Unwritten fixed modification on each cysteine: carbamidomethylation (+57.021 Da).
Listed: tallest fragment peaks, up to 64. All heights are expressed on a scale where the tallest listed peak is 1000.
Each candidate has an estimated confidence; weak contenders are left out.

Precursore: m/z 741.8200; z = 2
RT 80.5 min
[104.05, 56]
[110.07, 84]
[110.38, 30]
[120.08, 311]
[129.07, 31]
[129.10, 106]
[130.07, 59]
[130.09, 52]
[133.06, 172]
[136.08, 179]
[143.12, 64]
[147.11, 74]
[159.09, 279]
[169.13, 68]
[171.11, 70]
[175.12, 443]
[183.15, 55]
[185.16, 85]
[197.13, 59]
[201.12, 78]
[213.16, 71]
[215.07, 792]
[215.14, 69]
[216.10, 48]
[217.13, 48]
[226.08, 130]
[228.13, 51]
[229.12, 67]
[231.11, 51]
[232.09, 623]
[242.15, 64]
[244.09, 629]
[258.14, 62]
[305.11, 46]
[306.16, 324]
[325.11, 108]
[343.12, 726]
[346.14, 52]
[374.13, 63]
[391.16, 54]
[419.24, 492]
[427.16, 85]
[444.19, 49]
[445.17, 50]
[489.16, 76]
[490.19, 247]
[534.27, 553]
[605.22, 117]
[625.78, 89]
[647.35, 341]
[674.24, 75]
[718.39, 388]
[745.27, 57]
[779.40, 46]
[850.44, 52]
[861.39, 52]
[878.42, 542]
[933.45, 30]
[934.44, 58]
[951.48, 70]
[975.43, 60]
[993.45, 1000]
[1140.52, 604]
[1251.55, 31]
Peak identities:
104.05,immonium M
120.08,immonium F
175.12,y1
201.12,int LD-CO
215.07,b2
216.10,int DQ-CO
229.12,int LD
244.09,int DQ
306.16,y2
325.11,b3-H2O
343.12,b3
391.16,int DQF
419.24,y3
490.19,b4
534.27,y4
605.22,b5
625.78,y10-H2O 2+
647.35,y5
718.39,y6
861.39,y7-NH3
878.42,y7
975.43,y8-H2O
993.45,y8
1140.52,y9
1251.55,y10-NH3
Top hit: [+42.0106]-GDQFDCALDLMR [99%]
Calculated mass: 1481.6279 Da; Mass error: -1.7 ppm; Share of listed intensity explained: 70%; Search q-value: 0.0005; Species: Psylliodes chrysocephalus; Residues whose order the peaks leave open: G1-D2

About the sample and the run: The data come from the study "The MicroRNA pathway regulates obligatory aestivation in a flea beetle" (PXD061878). In terms of species, the sample is from Psylliodes chrysocephalus. Sample details: material: whole body, adult females (pool of 4). Proteolysis: trypsin. Acquisition details: instrument Q Exactive, fragmentation HCD.